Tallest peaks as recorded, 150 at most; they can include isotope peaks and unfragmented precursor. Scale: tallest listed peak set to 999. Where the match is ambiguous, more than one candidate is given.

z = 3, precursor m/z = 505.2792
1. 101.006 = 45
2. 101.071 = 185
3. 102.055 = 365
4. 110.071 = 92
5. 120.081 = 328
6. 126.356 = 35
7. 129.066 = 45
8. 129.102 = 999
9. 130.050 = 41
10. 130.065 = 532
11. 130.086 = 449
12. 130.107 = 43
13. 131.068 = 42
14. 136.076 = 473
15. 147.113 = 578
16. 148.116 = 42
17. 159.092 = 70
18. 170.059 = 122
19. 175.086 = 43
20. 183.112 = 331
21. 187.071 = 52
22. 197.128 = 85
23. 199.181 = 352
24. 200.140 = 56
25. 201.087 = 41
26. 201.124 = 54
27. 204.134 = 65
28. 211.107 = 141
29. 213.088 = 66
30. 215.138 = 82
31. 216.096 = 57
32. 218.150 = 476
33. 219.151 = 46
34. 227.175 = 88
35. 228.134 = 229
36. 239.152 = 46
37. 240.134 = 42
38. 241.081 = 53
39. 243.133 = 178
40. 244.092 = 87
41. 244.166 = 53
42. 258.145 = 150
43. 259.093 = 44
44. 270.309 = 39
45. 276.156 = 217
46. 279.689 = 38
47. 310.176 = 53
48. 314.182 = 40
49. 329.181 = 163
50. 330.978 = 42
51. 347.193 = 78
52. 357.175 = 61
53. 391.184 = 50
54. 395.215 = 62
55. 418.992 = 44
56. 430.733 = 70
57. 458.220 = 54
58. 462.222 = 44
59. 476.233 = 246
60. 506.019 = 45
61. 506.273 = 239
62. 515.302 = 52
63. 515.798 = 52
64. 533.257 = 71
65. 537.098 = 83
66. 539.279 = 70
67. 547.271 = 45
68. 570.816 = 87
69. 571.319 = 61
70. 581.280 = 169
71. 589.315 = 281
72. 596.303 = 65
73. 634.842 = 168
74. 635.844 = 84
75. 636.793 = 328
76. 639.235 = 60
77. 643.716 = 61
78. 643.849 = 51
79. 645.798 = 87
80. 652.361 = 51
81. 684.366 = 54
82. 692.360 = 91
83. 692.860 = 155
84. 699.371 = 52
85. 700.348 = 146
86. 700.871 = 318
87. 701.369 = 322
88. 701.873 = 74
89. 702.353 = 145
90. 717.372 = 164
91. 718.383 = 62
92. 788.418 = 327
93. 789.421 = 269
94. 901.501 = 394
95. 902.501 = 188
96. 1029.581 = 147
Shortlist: {"LNEQKLAQLEEAK": "99%"}
Modified residues: none
Theoretical neutral mass: 1512.8148 Da
Precursor error: +0.7 ppm
Share of listed intensity explained: 55%
Backbone bonds with an ion: 12 of 12
Species: Homo sapiens
Order not shown by the fragments: none
Peaks accounted for: 101.071 -> Imm-Q; 102.055 -> Imm-E; 129.102 -> y1-18; 130.086 -> y1-17; 147.113 -> y1; 148.116 -> y1 13C; 200.140 -> a2; 201.124 -> y2-17; 211.107 -> b2-17; 218.150 -> y2; 228.134 -> b2; 329.181 -> a3; 347.193 -> y3; 357.175 -> b3; 458.220 -> y4-18; 476.233 -> y4; 515.302 -> y9^2; 515.798 -> y9^2 13C; 570.816 -> y10-17^2; 571.319 -> y10-17^2 13C; 589.315 -> y5; 596.303 -> b5-17; 634.842 -> y11-18^2; 643.849 -> y11^2; 684.366 -> b12^2; 692.360 -> y12-17^2; 699.371 -> y6-18; 700.348 -> y6-17; 700.871 -> y12^2; 701.369 -> y12^2 13C; 701.873 -> y12^2 13C2; 717.372 -> y6; 788.418 -> y7; 789.421 -> y7 13C; 901.501 -> y8; 902.501 -> y8 13C; 1029.581 -> y9

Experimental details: Sample organism: Homo sapiens. Experimental condition: method: Q Exactive, LC-MS/MS. Peptides were generated by digestion with trypsin. Precursor fragmentation: HCD.